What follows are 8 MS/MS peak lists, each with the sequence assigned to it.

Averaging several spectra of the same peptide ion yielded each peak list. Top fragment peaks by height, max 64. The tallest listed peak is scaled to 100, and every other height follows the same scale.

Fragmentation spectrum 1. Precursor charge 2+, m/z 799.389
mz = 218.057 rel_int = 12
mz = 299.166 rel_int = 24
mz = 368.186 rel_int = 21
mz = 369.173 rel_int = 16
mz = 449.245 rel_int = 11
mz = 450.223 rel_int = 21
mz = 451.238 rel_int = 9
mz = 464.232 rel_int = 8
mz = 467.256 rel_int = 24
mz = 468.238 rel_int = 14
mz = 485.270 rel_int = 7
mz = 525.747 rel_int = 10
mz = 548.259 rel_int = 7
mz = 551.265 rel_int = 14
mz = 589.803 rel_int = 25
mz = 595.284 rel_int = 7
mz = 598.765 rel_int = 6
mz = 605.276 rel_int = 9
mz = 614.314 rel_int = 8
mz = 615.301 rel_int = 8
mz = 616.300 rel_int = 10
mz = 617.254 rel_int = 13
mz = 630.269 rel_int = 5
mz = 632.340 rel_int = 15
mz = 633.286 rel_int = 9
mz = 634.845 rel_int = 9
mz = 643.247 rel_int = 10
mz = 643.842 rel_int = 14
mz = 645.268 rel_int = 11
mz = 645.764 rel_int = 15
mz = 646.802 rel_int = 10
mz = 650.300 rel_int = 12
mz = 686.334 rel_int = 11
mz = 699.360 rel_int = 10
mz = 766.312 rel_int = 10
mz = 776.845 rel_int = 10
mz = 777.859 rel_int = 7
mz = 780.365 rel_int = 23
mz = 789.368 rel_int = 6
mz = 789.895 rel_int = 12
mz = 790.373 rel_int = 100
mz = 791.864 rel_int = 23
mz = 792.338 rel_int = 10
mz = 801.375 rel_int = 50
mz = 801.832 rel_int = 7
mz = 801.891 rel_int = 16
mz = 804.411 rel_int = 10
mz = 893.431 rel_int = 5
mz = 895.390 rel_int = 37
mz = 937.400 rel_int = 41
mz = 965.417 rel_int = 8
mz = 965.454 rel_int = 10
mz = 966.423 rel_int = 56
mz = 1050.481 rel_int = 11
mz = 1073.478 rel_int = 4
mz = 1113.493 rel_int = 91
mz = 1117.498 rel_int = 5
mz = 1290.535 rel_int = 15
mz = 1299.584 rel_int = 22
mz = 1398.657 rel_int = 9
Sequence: QAVSVFADTQSSETK 99%
Mods: none
Intensity explained: 58%
Assignments:
mz,ion
790.373,prec-H2O++
1113.493,y10
966.423,y9
801.375,b8-NH3
895.390,y8
467.256,b5-H2O
299.166,b3
780.365,y7
1299.584,y12
368.186,b4-H2O
369.173,b4-NH3
632.340,b6
468.238,b5-NH3
551.265,y5
650.300,y12++
686.334,b7-NH3
1398.657,y13
464.232,y4
615.301,b6-NH3
614.314,b6-H2O
548.259,y10-H2O++
485.270,b5
1117.498,b11-NH3

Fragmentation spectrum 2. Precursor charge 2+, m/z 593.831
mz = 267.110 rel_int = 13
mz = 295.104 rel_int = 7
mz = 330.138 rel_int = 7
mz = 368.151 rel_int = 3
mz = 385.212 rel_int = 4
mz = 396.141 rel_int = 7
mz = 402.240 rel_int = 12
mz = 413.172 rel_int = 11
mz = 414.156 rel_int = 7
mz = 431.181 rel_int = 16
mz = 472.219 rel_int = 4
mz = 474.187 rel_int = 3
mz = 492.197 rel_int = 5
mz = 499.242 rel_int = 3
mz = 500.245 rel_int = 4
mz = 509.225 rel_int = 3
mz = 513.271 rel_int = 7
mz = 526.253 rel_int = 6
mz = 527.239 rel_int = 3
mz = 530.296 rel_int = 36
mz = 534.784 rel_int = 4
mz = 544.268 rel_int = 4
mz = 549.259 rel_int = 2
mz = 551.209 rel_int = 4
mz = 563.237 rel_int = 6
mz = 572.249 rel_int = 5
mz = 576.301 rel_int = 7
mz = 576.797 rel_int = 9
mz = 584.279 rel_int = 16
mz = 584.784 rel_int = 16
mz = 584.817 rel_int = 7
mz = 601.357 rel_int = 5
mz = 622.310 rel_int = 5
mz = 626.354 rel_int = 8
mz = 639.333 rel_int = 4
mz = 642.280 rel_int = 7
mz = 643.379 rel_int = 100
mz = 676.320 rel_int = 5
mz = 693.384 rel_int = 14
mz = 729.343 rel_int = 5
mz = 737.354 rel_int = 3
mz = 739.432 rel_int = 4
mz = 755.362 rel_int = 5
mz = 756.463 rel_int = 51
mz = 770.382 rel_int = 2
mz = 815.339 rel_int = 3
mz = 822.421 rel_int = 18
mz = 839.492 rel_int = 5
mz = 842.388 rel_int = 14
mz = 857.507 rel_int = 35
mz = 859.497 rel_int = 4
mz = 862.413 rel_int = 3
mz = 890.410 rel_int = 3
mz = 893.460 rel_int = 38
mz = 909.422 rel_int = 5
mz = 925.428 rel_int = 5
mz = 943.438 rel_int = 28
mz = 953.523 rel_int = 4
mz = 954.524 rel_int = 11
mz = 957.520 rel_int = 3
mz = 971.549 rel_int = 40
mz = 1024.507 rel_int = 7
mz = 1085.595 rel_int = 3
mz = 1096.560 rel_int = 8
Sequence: TNNTILQINR 99%
Mods: none
Intensity explained: 55%
Assignments:
mz,ion
643.379,y5
756.463,y6
971.549,y8
530.296,y4
857.507,y7
431.181,b4
402.240,y3
413.172,b4-H2O
954.524,y8-NH3
626.354,y5-NH3
584.817,prec-H2O++
330.138,b3
414.156,b4-NH3
513.271,y4-NH3
526.253,b5-H2O
839.492,y7-H2O
534.784,y9-NH3++
385.212,y3-NH3
739.432,y6-NH3
544.268,b5
639.333,b6-H2O
1085.595,y9
527.239,b5-NH3

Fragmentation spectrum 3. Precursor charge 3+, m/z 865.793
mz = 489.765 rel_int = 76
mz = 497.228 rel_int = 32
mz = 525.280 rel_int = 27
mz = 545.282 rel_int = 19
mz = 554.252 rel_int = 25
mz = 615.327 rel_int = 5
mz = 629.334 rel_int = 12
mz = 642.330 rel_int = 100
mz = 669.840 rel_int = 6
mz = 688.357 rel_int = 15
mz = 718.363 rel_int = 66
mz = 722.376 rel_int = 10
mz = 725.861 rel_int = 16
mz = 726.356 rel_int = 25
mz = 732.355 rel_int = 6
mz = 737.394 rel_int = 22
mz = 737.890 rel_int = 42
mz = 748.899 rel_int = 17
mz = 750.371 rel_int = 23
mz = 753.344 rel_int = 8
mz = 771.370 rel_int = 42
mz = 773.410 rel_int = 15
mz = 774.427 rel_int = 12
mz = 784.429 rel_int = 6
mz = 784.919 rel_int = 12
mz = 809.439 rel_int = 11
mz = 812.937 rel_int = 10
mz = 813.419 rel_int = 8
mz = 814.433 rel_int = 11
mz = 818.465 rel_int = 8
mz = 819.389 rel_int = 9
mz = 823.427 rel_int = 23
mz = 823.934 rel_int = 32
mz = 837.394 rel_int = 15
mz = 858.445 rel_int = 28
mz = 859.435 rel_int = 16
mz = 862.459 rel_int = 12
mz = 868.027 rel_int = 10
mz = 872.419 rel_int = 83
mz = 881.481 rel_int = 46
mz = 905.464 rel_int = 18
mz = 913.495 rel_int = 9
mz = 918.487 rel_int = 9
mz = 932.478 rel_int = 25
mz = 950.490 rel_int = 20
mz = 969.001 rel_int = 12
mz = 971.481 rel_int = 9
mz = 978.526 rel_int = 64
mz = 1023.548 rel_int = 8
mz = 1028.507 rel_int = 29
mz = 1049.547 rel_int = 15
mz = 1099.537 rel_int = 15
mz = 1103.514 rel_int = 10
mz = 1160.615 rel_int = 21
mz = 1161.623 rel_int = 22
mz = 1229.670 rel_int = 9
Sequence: SYFVGPVSLPLPPAAAGVTEPPC[Carbamidomethyl]IR 99%
Mods: carbamidomethylation on C23
Intensity explained: 51%
Assignments:
mz,ion
642.330,y5
872.419,y7
718.363,y14++
771.370,y6
823.934,y16++ M+1
497.228,b4
1028.507,y9
932.478,b9-H2O
554.252,b5
750.371,b7
823.427,y16++
1161.623,b11 M+1
1160.615,b11
950.490,b9
545.282,y4
837.394,b8
1099.537,y10
814.433,y16-H2O++
722.376,a7
971.481,y8
819.389,b8-H2O
669.840,y13++
732.355,b7-H2O

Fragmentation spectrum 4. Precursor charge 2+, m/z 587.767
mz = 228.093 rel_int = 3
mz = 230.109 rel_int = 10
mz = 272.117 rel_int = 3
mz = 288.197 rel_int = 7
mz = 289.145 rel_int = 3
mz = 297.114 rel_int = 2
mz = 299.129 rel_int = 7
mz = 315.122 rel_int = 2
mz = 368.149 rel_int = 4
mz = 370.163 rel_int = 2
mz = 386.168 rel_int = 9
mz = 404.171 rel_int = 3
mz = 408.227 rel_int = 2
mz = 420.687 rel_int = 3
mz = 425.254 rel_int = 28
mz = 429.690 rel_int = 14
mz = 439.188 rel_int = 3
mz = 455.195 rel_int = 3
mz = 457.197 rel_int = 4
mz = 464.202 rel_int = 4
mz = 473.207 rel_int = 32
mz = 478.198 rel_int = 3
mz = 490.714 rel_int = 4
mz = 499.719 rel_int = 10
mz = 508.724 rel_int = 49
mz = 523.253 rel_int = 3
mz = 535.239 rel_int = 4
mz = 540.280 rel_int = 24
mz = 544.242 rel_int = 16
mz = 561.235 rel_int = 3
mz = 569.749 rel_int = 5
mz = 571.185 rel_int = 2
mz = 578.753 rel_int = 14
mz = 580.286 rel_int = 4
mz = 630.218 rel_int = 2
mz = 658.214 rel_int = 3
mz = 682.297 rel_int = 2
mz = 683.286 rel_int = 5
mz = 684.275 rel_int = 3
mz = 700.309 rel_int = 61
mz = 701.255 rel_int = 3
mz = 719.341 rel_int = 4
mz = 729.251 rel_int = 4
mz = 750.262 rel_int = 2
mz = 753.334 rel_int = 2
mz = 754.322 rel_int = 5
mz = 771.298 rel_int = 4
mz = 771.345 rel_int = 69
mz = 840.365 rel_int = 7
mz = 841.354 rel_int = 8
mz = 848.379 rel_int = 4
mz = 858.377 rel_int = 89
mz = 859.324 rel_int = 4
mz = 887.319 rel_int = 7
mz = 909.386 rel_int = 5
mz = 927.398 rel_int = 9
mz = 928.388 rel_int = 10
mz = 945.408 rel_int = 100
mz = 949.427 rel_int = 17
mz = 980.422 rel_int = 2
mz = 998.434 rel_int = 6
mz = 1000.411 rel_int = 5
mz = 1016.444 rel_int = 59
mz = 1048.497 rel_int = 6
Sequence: SAASSAC[Carbamidomethyl]DHIR 99%
Mods: carbamidomethylation on C7
Intensity explained: 86%
Organism: Zea mays
Assignments:
mz,ion
945.408,y8
858.377,y7
771.345,y6
700.309,y5
1016.444,y9
508.724,y9++
473.207,y8++
425.254,y3
540.280,y4
544.242,y10++
429.690,y7++
578.753,prec-H2O++
230.109,b3
928.388,y8-NH3
499.719,y9-H2O++
927.398,y8-H2O
841.354,y7-NH3
299.129,b4-H2O
887.319,b9
840.365,y7-H2O
288.197,y2
998.434,y9-H2O
1000.411,b10
754.322,y6-NH3
683.286,y5-NH3
457.197,b6-H2O
535.239,y10-H2O++
464.202,y8-H2O++
859.324,a9
420.687,y7-H2O++
523.253,y4-NH3
404.171,b5
753.334,y6-H2O
682.297,y5-H2O
408.227,y3-NH3
750.262,b8

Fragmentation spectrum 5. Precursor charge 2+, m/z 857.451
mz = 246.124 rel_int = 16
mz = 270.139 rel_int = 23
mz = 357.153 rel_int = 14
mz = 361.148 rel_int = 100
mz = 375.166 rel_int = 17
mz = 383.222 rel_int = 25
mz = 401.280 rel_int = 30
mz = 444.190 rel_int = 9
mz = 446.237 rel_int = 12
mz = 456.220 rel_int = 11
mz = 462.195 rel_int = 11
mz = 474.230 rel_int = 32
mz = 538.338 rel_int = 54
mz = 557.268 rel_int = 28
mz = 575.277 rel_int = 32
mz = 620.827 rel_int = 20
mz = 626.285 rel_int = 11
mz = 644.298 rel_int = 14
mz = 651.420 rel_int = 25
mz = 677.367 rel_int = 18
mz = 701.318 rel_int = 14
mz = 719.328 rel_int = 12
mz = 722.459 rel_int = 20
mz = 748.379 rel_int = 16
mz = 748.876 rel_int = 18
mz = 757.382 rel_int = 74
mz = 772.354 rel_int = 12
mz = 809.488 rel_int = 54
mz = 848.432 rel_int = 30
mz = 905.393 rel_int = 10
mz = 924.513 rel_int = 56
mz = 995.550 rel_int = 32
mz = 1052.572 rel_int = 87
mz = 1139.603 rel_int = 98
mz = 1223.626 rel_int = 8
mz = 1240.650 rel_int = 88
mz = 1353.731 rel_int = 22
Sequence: SLC[Carbamidomethyl]LTSGADSALHLLR 99%
Mods: carbamidomethylation on C3
Intensity explained: 93%
Assignments:
mz,ion
361.148,b3
1139.603,y11
1240.650,y12
1052.572,y10
757.382,y14++
924.513,y8
538.338,y4
809.488,y7
575.277,b5
474.230,b4
995.550,y9
401.280,y3
848.432,prec-H2O++
557.268,b5-H2O
651.420,y5
1353.731,y13
620.827,y12++
722.459,y6
748.876,y14-NH3++
677.367,y13++
375.166,internal-C[Carbamidomethyl]LT
748.379,y14-H2O++
357.153,internal-C[Carbamidomethyl]LT-H2O
644.298,b6-H2O
701.318,b7-H2O
772.354,b8-H2O
719.328,b7
446.237,a4
462.195,internal-C[Carbamidomethyl]LTS
456.220,b4-H2O
905.393,b9
1223.626,y12-NH3

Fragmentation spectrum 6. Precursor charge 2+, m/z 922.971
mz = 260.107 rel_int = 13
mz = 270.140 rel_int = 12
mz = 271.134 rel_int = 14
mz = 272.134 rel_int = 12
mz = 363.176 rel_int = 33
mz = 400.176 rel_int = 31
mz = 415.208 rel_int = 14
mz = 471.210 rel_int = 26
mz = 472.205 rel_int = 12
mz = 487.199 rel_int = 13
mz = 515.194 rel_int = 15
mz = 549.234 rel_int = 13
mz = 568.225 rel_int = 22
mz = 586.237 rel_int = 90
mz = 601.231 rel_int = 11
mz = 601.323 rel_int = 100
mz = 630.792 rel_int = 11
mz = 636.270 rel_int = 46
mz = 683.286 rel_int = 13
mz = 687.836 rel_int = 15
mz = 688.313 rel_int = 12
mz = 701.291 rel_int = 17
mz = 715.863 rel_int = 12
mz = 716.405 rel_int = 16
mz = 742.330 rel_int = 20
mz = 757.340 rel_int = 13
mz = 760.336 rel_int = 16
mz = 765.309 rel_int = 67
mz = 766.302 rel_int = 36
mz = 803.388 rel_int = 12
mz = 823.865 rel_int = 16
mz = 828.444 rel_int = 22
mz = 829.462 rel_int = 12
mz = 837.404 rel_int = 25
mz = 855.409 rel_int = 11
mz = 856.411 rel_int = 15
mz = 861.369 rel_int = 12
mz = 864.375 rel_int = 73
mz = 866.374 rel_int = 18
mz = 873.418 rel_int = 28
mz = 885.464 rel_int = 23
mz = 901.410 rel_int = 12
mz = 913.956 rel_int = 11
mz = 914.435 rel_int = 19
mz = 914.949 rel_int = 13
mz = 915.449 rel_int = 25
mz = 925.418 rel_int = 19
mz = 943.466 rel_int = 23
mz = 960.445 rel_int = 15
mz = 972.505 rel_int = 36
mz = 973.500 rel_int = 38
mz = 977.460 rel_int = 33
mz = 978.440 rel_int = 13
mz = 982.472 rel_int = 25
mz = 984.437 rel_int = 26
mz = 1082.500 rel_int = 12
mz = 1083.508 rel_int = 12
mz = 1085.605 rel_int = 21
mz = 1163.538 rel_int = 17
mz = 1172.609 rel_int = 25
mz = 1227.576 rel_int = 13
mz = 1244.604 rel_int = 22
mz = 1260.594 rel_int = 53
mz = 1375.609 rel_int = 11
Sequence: SVDLGSNSLSGNLPESLR 90%
Mods: none
Intensity explained: 32%
Assignments:
mz,ion
601.323,y5
973.500,y9 M+1
972.505,y9
873.418,b9
915.449,prec-NH3++ M+2
1172.609,y11
885.464,y8
1244.604,b13
828.444,y7
742.330,b8-H2O
914.435,prec-NH3++
760.336,b8
856.411,b9-NH3
960.445,b10
415.208,b4
1227.576,b13-NH3
914.949,prec-NH3++ M+1
715.863,y14++
855.409,b9-H2O
913.956,prec-H2O++

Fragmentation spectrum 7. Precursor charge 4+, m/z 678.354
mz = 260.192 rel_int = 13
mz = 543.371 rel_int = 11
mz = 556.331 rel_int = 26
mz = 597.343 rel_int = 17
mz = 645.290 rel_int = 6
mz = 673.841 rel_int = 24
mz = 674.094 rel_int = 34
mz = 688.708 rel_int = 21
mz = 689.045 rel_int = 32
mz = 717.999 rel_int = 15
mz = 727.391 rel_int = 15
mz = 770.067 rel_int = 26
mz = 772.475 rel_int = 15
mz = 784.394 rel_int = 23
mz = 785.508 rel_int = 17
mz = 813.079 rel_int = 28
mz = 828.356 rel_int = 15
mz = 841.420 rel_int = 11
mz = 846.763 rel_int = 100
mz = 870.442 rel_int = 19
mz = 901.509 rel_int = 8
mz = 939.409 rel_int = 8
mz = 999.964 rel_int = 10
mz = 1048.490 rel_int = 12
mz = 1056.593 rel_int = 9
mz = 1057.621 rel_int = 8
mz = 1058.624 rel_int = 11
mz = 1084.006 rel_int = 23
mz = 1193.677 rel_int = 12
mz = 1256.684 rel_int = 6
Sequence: TATEEDVRPLFEEHGDVLEVALIK 90%
Mods: none
Intensity explained: 63%
Assignments:
mz,ion
846.763,y22+++
674.094,prec-NH3++++
689.045,y18+++ M+1
813.079,y21+++
770.067,y20+++
673.841,prec-H2O++++
688.708,y18+++
870.442,y23+++
597.343,y11++
785.508,y7
260.192,y2
1193.677,y11
543.371,y5
1056.593,y10

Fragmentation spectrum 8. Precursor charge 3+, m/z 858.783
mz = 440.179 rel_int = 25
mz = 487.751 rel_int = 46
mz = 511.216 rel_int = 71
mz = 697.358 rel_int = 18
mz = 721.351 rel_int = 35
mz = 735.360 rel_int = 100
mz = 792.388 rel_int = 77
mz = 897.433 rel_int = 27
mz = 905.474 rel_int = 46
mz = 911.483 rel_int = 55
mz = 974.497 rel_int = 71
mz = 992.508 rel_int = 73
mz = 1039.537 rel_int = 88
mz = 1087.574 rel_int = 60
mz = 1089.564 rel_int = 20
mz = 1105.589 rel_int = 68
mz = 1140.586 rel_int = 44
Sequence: TNSHAPLALSLPTMTGATLNTHTPK 90%
Mods: none
Intensity explained: 95%
Assignments:
mz,ion
735.360,y14++
1039.537,y10
792.388,b8
992.508,b10
974.497,b10-H2O
511.216,b5
1105.589,b11
1087.574,b11-H2O
911.483,y8
487.751,b10-H2O++
905.474,b9
1140.586,y11
721.351,b7
440.179,b4
697.358,y6

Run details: The material is from Zea mays. The experiment used CID for fragmentation.